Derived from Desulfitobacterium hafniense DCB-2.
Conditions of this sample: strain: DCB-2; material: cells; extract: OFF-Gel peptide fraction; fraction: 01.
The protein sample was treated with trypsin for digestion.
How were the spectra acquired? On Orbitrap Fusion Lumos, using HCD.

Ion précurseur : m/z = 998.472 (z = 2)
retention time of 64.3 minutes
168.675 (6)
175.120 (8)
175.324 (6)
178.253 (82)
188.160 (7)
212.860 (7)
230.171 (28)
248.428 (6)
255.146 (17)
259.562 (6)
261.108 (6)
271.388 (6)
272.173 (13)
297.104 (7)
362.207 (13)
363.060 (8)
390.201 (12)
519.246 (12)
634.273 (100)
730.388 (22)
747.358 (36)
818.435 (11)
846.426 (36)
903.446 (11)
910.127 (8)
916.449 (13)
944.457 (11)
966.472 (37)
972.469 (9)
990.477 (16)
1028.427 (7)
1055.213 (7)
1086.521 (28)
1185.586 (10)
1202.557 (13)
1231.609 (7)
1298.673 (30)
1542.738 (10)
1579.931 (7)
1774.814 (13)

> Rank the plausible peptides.
(tmt)-C(cam)EDLVGSM(ox)EAQGTTPR (very strong)

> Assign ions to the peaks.
b3 634.27 | precursor-CH4SO(2+) 966.47 | b4 747.36 | b5 846.43 | y13-CH4SO 1298.67 | y11-CH4SO 1086.52 | whole tag 230.17 | y7 730.39 | y2-NH3 255.15 | b7 990.48 | b9-CH4SO 1202.56 | a1 362.21 | y2 272.17 | b2 519.25 | b1 390.20 | b6 903.45 | a5 818.44 | y12-CH4SO 1185.59 | y15-CH4SO 1542.74 | b7-H2O 972.47 | y1 175.12

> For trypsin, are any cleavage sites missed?
No missed sites.

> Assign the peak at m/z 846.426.
The peak at m/z 846.426 is the ion b5, which here means the first 5 residues (CEDLV), charge 1+.